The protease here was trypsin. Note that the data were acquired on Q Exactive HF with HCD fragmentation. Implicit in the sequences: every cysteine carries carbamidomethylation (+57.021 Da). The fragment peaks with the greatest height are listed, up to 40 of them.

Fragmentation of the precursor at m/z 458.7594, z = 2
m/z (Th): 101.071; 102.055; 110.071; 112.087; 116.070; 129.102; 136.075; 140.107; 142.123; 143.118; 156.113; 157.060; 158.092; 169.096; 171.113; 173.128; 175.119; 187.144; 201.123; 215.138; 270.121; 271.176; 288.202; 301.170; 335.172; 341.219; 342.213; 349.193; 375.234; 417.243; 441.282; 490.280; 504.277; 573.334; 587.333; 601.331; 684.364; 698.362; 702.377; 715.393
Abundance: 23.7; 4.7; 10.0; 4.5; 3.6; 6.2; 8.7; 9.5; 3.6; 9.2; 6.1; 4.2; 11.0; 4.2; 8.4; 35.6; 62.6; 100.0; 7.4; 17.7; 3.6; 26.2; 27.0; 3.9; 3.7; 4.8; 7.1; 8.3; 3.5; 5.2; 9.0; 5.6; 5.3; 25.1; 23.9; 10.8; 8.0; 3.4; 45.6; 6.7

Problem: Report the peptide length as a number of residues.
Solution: Number of residues: 8.

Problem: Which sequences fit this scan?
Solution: TLEGVEIR
Estimated probability: 0.99

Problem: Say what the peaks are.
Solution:
- immonium E, 102.055
- immonium R-NH3, 112.087
- y1-NH3+, 158.092
- y1+, 175.119
- a2+, 187.144
- b2+, 215.138
- y2-NH3+, 271.176
- y2+, 288.202
- y3+, 417.243
- y5+, 573.334
- y6-H2O+, 684.364
- y6+, 702.377

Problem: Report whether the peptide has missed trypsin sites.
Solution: Count: 0.